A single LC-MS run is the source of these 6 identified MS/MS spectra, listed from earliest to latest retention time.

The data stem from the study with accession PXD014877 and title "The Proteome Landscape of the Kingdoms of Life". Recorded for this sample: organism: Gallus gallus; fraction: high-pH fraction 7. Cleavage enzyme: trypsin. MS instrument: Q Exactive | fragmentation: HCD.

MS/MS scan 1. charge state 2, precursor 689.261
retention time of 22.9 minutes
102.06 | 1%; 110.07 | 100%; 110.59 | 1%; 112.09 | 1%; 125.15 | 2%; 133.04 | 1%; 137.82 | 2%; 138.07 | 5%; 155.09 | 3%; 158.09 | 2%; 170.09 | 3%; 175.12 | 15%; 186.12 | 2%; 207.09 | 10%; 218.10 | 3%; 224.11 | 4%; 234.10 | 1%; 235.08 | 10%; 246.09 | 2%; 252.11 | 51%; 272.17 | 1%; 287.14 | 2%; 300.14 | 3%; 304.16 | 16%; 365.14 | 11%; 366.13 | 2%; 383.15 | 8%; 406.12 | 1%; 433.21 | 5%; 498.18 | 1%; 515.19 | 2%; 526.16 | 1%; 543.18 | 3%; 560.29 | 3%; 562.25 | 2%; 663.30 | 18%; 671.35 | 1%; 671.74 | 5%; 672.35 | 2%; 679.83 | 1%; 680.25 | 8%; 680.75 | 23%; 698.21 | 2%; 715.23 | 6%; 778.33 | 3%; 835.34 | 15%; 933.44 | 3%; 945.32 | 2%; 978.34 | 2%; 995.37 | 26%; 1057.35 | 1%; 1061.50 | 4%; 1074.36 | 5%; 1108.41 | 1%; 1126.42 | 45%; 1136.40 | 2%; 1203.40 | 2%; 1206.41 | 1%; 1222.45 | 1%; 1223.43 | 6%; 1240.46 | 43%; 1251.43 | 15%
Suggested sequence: HNMC[Carbamidomethyl]GDTEEER
Probability: 0.99
Other candidates: n/a
Mods: carbamidomethylation on C4 | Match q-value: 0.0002 | Residues whose order the peaks leave open: none
Peaks accounted for:
102.06 | 1% <imm. E>; 110.07 | 100% <imm. H>; 110.59 | 1% <unknown>; 112.09 | 1% <imm. R-NH3>; 125.15 | 2% <unknown>; 133.04 | 1% <imm. C(cam)>; 137.82 | 2% <unknown>; 138.07 | 5% <unknown>; 155.09 | 3% <unknown>; 158.09 | 2% <y1-NH3>; 170.09 | 3% <unknown>; 175.12 | 15% <y1>; 186.12 | 2% <unknown>; 207.09 | 10% <unknown>; 218.10 | 3% <internal-NM-CO>; 224.11 | 4% <a2>; 234.10 | 1% <b2-H2O>; 235.08 | 10% <b2-NH3>; 246.09 | 2% <internal-NM>; 252.11 | 51% <b2>; 272.17 | 1% <unknown>; 287.14 | 2% <y2-NH3>; 300.14 | 3% <unknown>; 304.16 | 16% <y2>; 365.14 | 11% <b3-H2O>; 366.13 | 2% <b3-NH3>; 383.15 | 8% <b3>; 406.12 | 1% <internal-NMC[Carbamidomethyl]>; 433.21 | 5% <y3>; 498.18 | 1% <unknown>; 515.19 | 2% <a4>; 526.16 | 1% <b4-NH3>; 543.18 | 3% <b4>; 560.29 | 3% <unknown>; 562.25 | 2% <y4>; 663.30 | 18% <y5>; 671.35 | 1% <unknown>; 671.74 | 5% <unknown>; 672.35 | 2% <unknown>; 679.83 | 1% <unknown>; 680.25 | 8% <unknown>; 680.75 | 23% <p-NH3 2+>; 698.21 | 2% <b6-NH3>; 715.23 | 6% <b6>; 778.33 | 3% <y6>; 835.34 | 15% <y7>; 933.44 | 3% <unknown>; 945.32 | 2% <b8>; 978.34 | 2% <y8-NH3>; 995.37 | 26% <y8>; 1057.35 | 1% <unknown>; 1061.50 | 4% <unknown>; 1074.36 | 5% <b9>; 1108.41 | 1% <y9-H2O>; 1126.42 | 45% <y9>; 1136.40 | 2% <unknown>; 1203.40 | 2% <b10>; 1206.41 | 1% <unknown>; 1222.45 | 1% <y10-H2O>; 1223.43 | 6% <y10-NH3>; 1240.46 | 43% <y10>; 1251.43 | 15% <unknown>

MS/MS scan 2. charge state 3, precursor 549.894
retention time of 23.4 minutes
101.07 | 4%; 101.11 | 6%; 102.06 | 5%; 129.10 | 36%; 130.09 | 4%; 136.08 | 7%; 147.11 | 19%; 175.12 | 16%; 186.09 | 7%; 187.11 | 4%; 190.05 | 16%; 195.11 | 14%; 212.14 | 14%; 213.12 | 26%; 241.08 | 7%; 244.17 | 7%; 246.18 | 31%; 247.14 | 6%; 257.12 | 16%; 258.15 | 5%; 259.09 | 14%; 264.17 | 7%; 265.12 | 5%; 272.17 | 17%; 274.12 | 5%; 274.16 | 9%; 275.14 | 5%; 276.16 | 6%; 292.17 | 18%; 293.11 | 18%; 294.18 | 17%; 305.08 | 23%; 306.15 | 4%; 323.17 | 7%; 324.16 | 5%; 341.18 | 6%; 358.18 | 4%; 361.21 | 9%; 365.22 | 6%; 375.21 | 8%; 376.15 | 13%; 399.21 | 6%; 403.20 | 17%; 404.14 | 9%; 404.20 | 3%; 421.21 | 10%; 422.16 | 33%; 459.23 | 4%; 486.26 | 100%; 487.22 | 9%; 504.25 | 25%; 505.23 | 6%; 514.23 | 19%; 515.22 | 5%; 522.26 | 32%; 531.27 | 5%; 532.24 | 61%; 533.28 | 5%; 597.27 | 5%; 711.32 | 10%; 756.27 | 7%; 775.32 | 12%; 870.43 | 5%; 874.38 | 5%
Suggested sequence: QSADEENVNM[Oxidation]DSHR
Probability: 0.90
Other candidates: n/a
Mods: oxidation on M10 | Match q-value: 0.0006 | Residues whose order the peaks leave open: Q1-N7, N9-M10, S12-H13
Peaks accounted for:
101.07 | 4% <a1>; 101.11 | 6% <unknown>; 102.06 | 5% <imm. E>; 129.10 | 36% <unknown>; 130.09 | 4% <unknown>; 136.08 | 7% <unknown>; 147.11 | 19% <unknown>; 175.12 | 16% <y1>; 186.09 | 7% <unknown>; 187.11 | 4% <unknown>; 190.05 | 16% <unknown>; 195.11 | 14% <unknown>; 212.14 | 14% <unknown>; 213.12 | 26% <unknown>; 241.08 | 7% <unknown>; 244.17 | 7% <unknown>; 246.18 | 31% <unknown>; 247.14 | 6% <unknown>; 257.12 | 16% <unknown>; 258.15 | 5% <unknown>; 259.09 | 14% <unknown>; 264.17 | 7% <unknown>; 265.12 | 5% <unknown>; 272.17 | 17% <unknown>; 274.12 | 5% <unknown>; 274.16 | 9% <unknown>; 275.14 | 5% <unknown>; 276.16 | 6% <unknown>; 292.17 | 18% <unknown>; 293.11 | 18% <unknown>; 294.18 | 17% <unknown>; 305.08 | 23% <unknown>; 306.15 | 4% <unknown>; 323.17 | 7% <unknown>; 324.16 | 5% <unknown>; 341.18 | 6% <unknown>; 358.18 | 4% <unknown>; 361.21 | 9% <unknown>; 365.22 | 6% <unknown>; 375.21 | 8% <unknown>; 376.15 | 13% <unknown>; 399.21 | 6% <y3>; 403.20 | 17% <unknown>; 404.14 | 9% <unknown>; 404.20 | 3% <unknown>; 421.21 | 10% <unknown>; 422.16 | 33% <unknown>; 459.23 | 4% <unknown>; 486.26 | 100% <unknown>; 487.22 | 9% <unknown>; 504.25 | 25% <unknown>; 505.23 | 6% <unknown>; 514.23 | 19% <y4>; 515.22 | 5% <unknown>; 522.26 | 32% <unknown>; 531.27 | 5% <unknown>; 532.24 | 61% <unknown>; 533.28 | 5% <unknown>; 597.27 | 5% <y5-CH4SO>; 711.32 | 10% <y6-CH4SO>; 756.27 | 7% <b7-H2O>; 775.32 | 12% <y6>; 870.43 | 5% <unknown>; 874.38 | 5% <y7>

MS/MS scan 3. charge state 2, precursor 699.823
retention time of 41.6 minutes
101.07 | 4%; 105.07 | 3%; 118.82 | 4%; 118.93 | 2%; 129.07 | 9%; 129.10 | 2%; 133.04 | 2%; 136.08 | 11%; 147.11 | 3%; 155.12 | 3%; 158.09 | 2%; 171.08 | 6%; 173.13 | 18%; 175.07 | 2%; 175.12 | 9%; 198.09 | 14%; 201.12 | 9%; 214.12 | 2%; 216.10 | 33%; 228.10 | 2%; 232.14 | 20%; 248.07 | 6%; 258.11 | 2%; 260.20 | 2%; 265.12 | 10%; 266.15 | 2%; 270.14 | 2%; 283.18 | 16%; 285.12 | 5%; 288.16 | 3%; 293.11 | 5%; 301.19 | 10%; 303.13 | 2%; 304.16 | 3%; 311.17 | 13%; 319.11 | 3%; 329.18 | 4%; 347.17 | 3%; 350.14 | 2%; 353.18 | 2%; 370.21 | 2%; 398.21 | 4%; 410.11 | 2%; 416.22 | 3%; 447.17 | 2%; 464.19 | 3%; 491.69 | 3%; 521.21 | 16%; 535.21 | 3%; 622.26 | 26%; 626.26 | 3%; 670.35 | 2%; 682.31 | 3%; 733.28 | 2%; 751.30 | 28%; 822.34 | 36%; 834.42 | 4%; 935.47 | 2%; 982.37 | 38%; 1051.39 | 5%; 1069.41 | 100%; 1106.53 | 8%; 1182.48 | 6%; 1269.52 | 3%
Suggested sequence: YEGNTTDETQIK
Probability: 0.90
Other candidates: n/a
Mods: none | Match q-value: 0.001 | Residues whose order the peaks leave open: Y1-E2, T6-Q10
Peaks accounted for:
101.07 | 4% <imm. Q>; 105.07 | 3% <unknown>; 118.82 | 4% <unknown>; 118.93 | 2% <unknown>; 129.07 | 9% <unknown>; 129.10 | 2% <y1-H2O>; 133.04 | 2% <unknown>; 136.08 | 11% <imm. Y>; 147.11 | 3% <y1>; 155.12 | 3% <unknown>; 158.09 | 2% <unknown>; 171.08 | 6% <unknown>; 173.13 | 18% <unknown>; 175.07 | 2% <unknown>; 175.12 | 9% <unknown>; 198.09 | 14% <unknown>; 201.12 | 9% <unknown>; 214.12 | 2% <unknown>; 216.10 | 33% <unknown>; 228.10 | 2% <unknown>; 232.14 | 20% <unknown>; 248.07 | 6% <unknown>; 258.11 | 2% <unknown>; 260.20 | 2% <y2>; 265.12 | 10% <a2>; 266.15 | 2% <unknown>; 270.14 | 2% <unknown>; 283.18 | 16% <unknown>; 285.12 | 5% <unknown>; 288.16 | 3% <unknown>; 293.11 | 5% <b2>; 301.19 | 10% <unknown>; 303.13 | 2% <unknown>; 304.16 | 3% <unknown>; 311.17 | 13% <unknown>; 319.11 | 3% <unknown>; 329.18 | 4% <unknown>; 347.17 | 3% <unknown>; 350.14 | 2% <b3>; 353.18 | 2% <unknown>; 370.21 | 2% <unknown>; 398.21 | 4% <unknown>; 410.11 | 2% <unknown>; 416.22 | 3% <unknown>; 447.17 | 2% <unknown>; 464.19 | 3% <unknown>; 491.69 | 3% <unknown>; 521.21 | 16% <unknown>; 535.21 | 3% <unknown>; 622.26 | 26% <unknown>; 626.26 | 3% <unknown>; 670.35 | 2% <unknown>; 682.31 | 3% <unknown>; 733.28 | 2% <unknown>; 751.30 | 28% <unknown>; 822.34 | 36% <unknown>; 834.42 | 4% <y7>; 935.47 | 2% <y8>; 982.37 | 38% <unknown>; 1051.39 | 5% <unknown>; 1069.41 | 100% <unknown>; 1106.53 | 8% <y10>; 1182.48 | 6% <unknown>; 1269.52 | 3% <unknown>
Apparently also in the isolation window: GASISC[Carbamidomethyl]AETGC[Carbamidomethyl]ER, charge 2, m/z 699.29; its peaks: b2 129.07, y1 175.12, b3 216.10, y2 304.16, b4 329.18, b5 416.22, y3 464.19, y4 521.21, y5 622.26, y6 751.30, y7 822.34, y8 982.37, y9 1069.41, y10 1182.48, y11 1269.52

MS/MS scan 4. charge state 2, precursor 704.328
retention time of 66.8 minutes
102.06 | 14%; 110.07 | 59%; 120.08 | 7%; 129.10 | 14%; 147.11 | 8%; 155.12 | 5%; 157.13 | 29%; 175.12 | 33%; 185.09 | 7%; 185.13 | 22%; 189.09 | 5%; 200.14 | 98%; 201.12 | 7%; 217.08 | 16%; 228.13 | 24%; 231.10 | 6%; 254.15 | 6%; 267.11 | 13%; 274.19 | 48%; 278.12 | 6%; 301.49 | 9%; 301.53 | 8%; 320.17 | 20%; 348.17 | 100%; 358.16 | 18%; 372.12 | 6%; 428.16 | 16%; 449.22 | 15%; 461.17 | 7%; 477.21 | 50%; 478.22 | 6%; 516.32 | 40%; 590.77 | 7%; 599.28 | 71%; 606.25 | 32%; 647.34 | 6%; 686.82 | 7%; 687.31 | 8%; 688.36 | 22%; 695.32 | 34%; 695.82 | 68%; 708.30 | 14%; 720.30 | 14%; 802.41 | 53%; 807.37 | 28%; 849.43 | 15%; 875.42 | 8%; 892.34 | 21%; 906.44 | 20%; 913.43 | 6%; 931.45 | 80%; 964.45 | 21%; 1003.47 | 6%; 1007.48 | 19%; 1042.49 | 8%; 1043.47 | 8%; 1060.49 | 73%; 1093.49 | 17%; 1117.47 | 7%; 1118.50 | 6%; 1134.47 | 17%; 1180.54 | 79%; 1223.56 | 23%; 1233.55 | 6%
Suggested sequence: [Gln->pyro-Glu]-QVHEENGDLEVR
Probability: 0.99
Other candidates: n/a
Mods: cyclisation to pyroglutamate on the N-terminus | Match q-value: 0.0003 | Residues whose order the peaks leave open: Q1-V2, G7-D8, L9-E10
Peaks accounted for:
102.06 | 14% <imm. E>; 110.07 | 59% <imm. H>; 120.08 | 7% <unknown>; 129.10 | 14% <unknown>; 147.11 | 8% <unknown>; 155.12 | 5% <unknown>; 157.13 | 29% <unknown>; 175.12 | 33% <y1>; 185.09 | 7% <unknown>; 185.13 | 22% <unknown>; 189.09 | 5% <unknown>; 200.14 | 98% <unknown>; 201.12 | 7% <unknown>; 217.08 | 16% <unknown>; 228.13 | 24% <unknown>; 231.10 | 6% <unknown>; 254.15 | 6% <unknown>; 267.11 | 13% <internal-HE>; 274.19 | 48% <y2>; 278.12 | 6% <unknown>; 301.49 | 9% <unknown>; 301.53 | 8% <unknown>; 320.17 | 20% <a3>; 348.17 | 100% <b3>; 358.16 | 18% <internal-DLE>; 372.12 | 6% <unknown>; 428.16 | 16% <unknown>; 449.22 | 15% <a4>; 461.17 | 7% <unknown>; 477.21 | 50% <b4>; 478.22 | 6% <unknown>; 516.32 | 40% <y4>; 590.77 | 7% <y10-NH3 2+>; 599.28 | 71% <y10 2+>; 606.25 | 32% <b5>; 647.34 | 6% <unknown>; 686.82 | 7% <unknown>; 687.31 | 8% <unknown>; 688.36 | 22% <y6>; 695.32 | 34% <p-H2O 2+>; 695.82 | 68% <p-NH3 2+>; 708.30 | 14% <unknown>; 720.30 | 14% <b6>; 802.41 | 53% <y7>; 807.37 | 28% <unknown>; 849.43 | 15% <unknown>; 875.42 | 8% <unknown>; 892.34 | 21% <b8>; 906.44 | 20% <unknown>; 913.43 | 6% <y8-H2O>; 931.45 | 80% <y8>; 964.45 | 21% <unknown>; 1003.47 | 6% <unknown>; 1007.48 | 19% <unknown>; 1042.49 | 8% <y9-H2O>; 1043.47 | 8% <y9-NH3>; 1060.49 | 73% <y9>; 1093.49 | 17% <unknown>; 1117.47 | 7% <unknown>; 1118.50 | 6% <unknown>; 1134.47 | 17% <b10>; 1180.54 | 79% <unknown>; 1223.56 | 23% <unknown>; 1233.55 | 6% <b11>

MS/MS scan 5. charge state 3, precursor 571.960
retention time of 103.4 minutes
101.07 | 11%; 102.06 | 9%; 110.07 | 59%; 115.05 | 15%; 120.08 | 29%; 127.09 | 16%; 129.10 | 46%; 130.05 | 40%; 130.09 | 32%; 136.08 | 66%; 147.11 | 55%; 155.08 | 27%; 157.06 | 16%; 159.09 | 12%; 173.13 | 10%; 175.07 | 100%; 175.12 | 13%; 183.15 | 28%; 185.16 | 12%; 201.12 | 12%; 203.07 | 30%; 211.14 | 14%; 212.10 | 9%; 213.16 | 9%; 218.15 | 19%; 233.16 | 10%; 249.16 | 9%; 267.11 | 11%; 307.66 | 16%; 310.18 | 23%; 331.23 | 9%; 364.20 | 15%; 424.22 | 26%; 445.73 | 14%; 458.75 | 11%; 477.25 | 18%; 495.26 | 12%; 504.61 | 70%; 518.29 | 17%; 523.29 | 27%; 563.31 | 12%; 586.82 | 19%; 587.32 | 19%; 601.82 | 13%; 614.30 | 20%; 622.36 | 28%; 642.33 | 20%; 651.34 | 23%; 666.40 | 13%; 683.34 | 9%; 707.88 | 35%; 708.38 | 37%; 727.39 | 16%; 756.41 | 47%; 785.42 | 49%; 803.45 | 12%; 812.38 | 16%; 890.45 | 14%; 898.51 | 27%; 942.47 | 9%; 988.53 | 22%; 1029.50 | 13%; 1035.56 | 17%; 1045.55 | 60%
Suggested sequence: DSPLEHHLYVVNYK
Probability: 0.99
Other candidates: n/a
Mods: none | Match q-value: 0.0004 | Residues whose order the peaks leave open: D1-S2
Peaks accounted for:
101.07 | 11% <unknown>; 102.06 | 9% <imm. E>; 110.07 | 59% <imm. H>; 115.05 | 15% <unknown>; 120.08 | 29% <unknown>; 127.09 | 16% <unknown>; 129.10 | 46% <y1-H2O>; 130.05 | 40% <unknown>; 130.09 | 32% <y1-NH3>; 136.08 | 66% <imm. Y>; 147.11 | 55% <y1>; 155.08 | 27% <unknown>; 157.06 | 16% <unknown>; 159.09 | 12% <unknown>; 173.13 | 10% <unknown>; 175.07 | 100% <a2>; 175.12 | 13% <unknown>; 183.15 | 28% <internal-PL-CO>; 185.16 | 12% <unknown>; 201.12 | 12% <unknown>; 203.07 | 30% <b2>; 211.14 | 14% <internal-PL>; 212.10 | 9% <unknown>; 213.16 | 9% <unknown>; 218.15 | 19% <unknown>; 233.16 | 10% <unknown>; 249.16 | 9% <unknown>; 267.11 | 11% <internal-EH>; 307.66 | 16% <unknown>; 310.18 | 23% <y2>; 331.23 | 9% <unknown>; 364.20 | 15% <unknown>; 424.22 | 26% <y3>; 445.73 | 14% <unknown>; 458.75 | 11% <unknown>; 477.25 | 18% <internal-PLEH>; 495.26 | 12% <unknown>; 504.61 | 70% <y12 3+>; 518.29 | 17% <y8 2+>; 523.29 | 27% <y4>; 563.31 | 12% <unknown>; 586.82 | 19% <y9 2+>; 587.32 | 19% <y9 2+ M+1>; 601.82 | 13% <unknown>; 614.30 | 20% <internal-PLEHH>; 622.36 | 28% <y5>; 642.33 | 20% <y10-H2O 2+>; 651.34 | 23% <y10 2+>; 666.40 | 13% <unknown>; 683.34 | 9% <unknown>; 707.88 | 35% <y11 2+>; 708.38 | 37% <y11 2+ M+1>; 727.39 | 16% <internal-PLEHHL>; 756.41 | 47% <y12 2+>; 785.42 | 49% <y6>; 803.45 | 12% <unknown>; 812.38 | 16% <unknown>; 890.45 | 14% <unknown>; 898.51 | 27% <y7>; 942.47 | 9% <unknown>; 988.53 | 22% <unknown>; 1029.50 | 13% <unknown>; 1035.56 | 17% <y8>; 1045.55 | 60% <unknown>

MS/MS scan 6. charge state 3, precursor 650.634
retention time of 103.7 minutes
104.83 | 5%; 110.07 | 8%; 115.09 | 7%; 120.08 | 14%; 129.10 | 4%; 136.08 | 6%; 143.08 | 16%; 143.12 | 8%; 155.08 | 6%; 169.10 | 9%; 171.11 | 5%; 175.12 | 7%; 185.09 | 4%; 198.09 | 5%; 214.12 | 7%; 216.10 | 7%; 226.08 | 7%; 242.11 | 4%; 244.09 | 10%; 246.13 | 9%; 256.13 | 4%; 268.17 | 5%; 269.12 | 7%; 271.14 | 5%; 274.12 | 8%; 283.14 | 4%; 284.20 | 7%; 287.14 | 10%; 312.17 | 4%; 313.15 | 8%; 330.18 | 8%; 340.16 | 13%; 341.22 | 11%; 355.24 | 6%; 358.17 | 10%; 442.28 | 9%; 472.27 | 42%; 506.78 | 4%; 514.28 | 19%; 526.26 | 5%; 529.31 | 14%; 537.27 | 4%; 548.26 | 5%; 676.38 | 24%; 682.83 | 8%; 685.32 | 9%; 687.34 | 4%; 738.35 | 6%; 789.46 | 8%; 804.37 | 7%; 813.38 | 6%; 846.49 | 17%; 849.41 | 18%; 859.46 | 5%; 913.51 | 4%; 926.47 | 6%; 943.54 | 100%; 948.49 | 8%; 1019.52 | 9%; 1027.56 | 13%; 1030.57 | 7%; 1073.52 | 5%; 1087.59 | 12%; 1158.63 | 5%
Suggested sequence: ENVDQGSFFLQHC[Carbamidomethyl]VNR
Probability: 0.99
Other candidates: n/a
Mods: carbamidomethylation on C13 | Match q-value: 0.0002 | Residues whose order the peaks leave open: E1-N2, D4-Q5, G6-F8, C13-N15
Peaks accounted for:
104.83 | 5% <unknown>; 110.07 | 8% <imm. H>; 115.09 | 7% <unknown>; 120.08 | 14% <imm. F>; 129.10 | 4% <unknown>; 136.08 | 6% <unknown>; 143.08 | 16% <unknown>; 143.12 | 8% <unknown>; 155.08 | 6% <unknown>; 169.10 | 9% <unknown>; 171.11 | 5% <unknown>; 175.12 | 7% <y1>; 185.09 | 4% <unknown>; 198.09 | 5% <unknown>; 214.12 | 7% <unknown>; 216.10 | 7% <a2>; 226.08 | 7% <b2-H2O>; 242.11 | 4% <unknown>; 244.09 | 10% <b2>; 246.13 | 9% <unknown>; 256.13 | 4% <unknown>; 268.17 | 5% <unknown>; 269.12 | 7% <unknown>; 271.14 | 5% <unknown>; 274.12 | 8% <unknown>; 283.14 | 4% <unknown>; 284.20 | 7% <unknown>; 287.14 | 10% <unknown>; 312.17 | 4% <unknown>; 313.15 | 8% <unknown>; 330.18 | 8% <unknown>; 340.16 | 13% <unknown>; 341.22 | 11% <unknown>; 355.24 | 6% <unknown>; 358.17 | 10% <unknown>; 442.28 | 9% <unknown>; 472.27 | 42% <unknown>; 506.78 | 4% <unknown>; 514.28 | 19% <unknown>; 526.26 | 5% <unknown>; 529.31 | 14% <unknown>; 537.27 | 4% <y8 2+>; 548.26 | 5% <y4>; 676.38 | 24% <unknown>; 682.83 | 8% <y11 2+>; 685.32 | 9% <y5>; 687.34 | 4% <unknown>; 738.35 | 6% <y12-NH3 2+>; 789.46 | 8% <unknown>; 804.37 | 7% <y13 2+>; 813.38 | 6% <y6>; 846.49 | 17% <unknown>; 849.41 | 18% <unknown>; 859.46 | 5% <unknown>; 913.51 | 4% <unknown>; 926.47 | 6% <y7>; 943.54 | 100% <unknown>; 948.49 | 8% <unknown>; 1019.52 | 9% <unknown>; 1027.56 | 13% <unknown>; 1030.57 | 7% <unknown>; 1073.52 | 5% <y8>; 1087.59 | 12% <unknown>; 1158.63 | 5% <unknown>